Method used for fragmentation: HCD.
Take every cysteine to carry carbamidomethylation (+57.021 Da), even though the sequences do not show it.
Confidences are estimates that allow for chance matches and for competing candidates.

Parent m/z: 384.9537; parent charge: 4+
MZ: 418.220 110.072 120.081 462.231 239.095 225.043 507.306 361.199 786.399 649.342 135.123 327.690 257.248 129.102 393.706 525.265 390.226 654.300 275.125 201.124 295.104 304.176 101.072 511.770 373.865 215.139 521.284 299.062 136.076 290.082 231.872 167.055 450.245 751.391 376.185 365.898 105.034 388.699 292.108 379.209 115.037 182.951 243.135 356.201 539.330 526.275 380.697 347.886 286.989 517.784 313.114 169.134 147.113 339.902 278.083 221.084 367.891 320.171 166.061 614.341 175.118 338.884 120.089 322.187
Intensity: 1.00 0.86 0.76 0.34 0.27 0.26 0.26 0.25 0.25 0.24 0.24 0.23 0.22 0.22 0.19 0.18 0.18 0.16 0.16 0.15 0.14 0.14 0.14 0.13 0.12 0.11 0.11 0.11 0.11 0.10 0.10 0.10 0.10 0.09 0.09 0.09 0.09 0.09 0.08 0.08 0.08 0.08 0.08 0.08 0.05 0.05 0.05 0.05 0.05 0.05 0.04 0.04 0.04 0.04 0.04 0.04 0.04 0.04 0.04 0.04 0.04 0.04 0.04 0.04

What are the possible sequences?
RFGGPVHHQAQRF
How sure: confident

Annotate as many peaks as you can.
ion	m/z
Q immonium	101.07
H immonium	110.07
F immonium	120.08
HH internal	275.13
b2	304.18
y2	322.19
AQR internal	356.20
b3	361.20
y9^3	373.87
parent-NH3^4	380.70
a4	390.23
y6^2	393.71
b4	418.22
y3	450.25
y7^2	462.23
y8^2	511.77
y4	521.28
b6	614.34
y5	649.34
b7	751.39
y6	786.40

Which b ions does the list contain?
b2, b3, b4, b6 and b7.

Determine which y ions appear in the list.
y2, y3, y4, y5, y6, y7, y8 and y9.

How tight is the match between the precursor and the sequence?
That is an error of -0.1 ppm, since the calculated m/z is 384.9537.